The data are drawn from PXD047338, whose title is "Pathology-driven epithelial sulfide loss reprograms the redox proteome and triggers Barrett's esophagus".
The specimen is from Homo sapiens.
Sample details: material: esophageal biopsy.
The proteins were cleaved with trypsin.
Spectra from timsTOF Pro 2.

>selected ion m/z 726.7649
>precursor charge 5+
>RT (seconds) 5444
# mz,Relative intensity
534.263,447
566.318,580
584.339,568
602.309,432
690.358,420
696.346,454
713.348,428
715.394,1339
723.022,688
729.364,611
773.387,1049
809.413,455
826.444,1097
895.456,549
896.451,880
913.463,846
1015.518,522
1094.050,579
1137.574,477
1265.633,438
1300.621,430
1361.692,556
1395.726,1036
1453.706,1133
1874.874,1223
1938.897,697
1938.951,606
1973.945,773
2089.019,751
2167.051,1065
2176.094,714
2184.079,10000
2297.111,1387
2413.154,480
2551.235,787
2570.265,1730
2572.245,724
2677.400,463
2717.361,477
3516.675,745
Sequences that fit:
- LDKLNNQSFGTDLPLVDHQVEEHNIFHNEVK (0.90)
Chemical formula: C160H245N45O52 | Theoretical neutral mass: 3628.7910 Da | Precursor mass error: -0.8 ppm | Cleavages seen: 11 of 30 | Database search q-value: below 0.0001 | Protein: Periplakin (PPL, O60437) | Location: 146-176 | Protein's organism: Homo sapiens | Precursor neutral mass: 3628.788 Da | Residues whose order the peaks leave open: D2-N5, N6-Q7, G10-L13, D17-E22, H23-I25, F26-K31
Labelled peaks:
ion	m/z
y6	773.387
y9 +HNI	1137.574
y15	1874.874
y16 +V	1973.945
y17^3 +L	696.346
y18 +P	2184.079
y22	2570.265
y23 +F	2717.361
y30	3516.675
b5	584.339
b7 +NQ	826.444
b8 +S	913.463
y18-NH3	2167.051
b7-NH3	809.413
b8-H2O	895.456
b8-NH3	896.451
internal-PLVDHQ	690.358